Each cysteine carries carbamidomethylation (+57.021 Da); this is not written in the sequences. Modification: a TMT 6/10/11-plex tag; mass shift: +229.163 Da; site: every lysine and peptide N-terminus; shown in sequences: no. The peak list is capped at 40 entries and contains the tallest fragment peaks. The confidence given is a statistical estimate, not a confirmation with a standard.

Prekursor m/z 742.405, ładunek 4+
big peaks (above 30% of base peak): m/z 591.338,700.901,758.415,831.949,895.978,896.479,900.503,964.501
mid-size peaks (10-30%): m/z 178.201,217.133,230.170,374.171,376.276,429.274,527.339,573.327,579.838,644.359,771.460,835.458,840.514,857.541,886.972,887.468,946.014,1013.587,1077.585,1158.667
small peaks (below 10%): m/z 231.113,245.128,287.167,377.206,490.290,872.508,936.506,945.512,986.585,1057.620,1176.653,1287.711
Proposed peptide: M(+15.99)LTPFELVQFDIETAEPLRDK
Confidence: high, 99%
Intensity explained: 96%; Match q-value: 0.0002; Organism: Mus musculus; Precursor neutral mass: 2965.591 Da
Peak labels: internal PF-CO = 217.133; tag ion = 230.170; internal PF = 245.128; internal PFE = 374.171; y1 = 376.276; b1 = 377.206; y5^2+ = 429.274; b2 = 490.290; b3-CH4SO = 527.339; b3-H2O = 573.327; y8^2+ = 579.838; b3 = 591.338; y9^2+ = 644.359; y10^2+ = 700.901; y11^2+ = 758.415; b5-CH4SO = 771.460; y12^2+ = 831.949; b5 = 835.458; y5-NH3 = 840.514; y5 = 857.541; y13-H2O^2+ = 886.972; y13-NH3^2+ = 887.468; y13^2+ = 895.978; y13^2+ isotope = 896.479; b6-CH4SO = 900.503; y14-H2O^2+ = 936.506; y14^2+ = 945.512; y14^2+ isotope = 946.014; b6 = 964.501; y6 = 986.585; b7-CH4SO = 1013.587; y7 = 1057.620; b7 = 1077.585; y8 = 1158.667; b8 = 1176.653; y9 = 1287.711

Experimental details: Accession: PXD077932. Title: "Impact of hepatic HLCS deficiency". organism=Mus musculus. The sample: run type: fraction series; material: liver; genotype: Hlcs floxed; time: 24 h fasted; tmt mix: eGFP-injected control and iCre-injected Hlcs liver knockout; fraction: 6. The peptides come from proteins digested with trypsin. Instrument and fragmentation method: Orbitrap Fusion Lumos, HCD.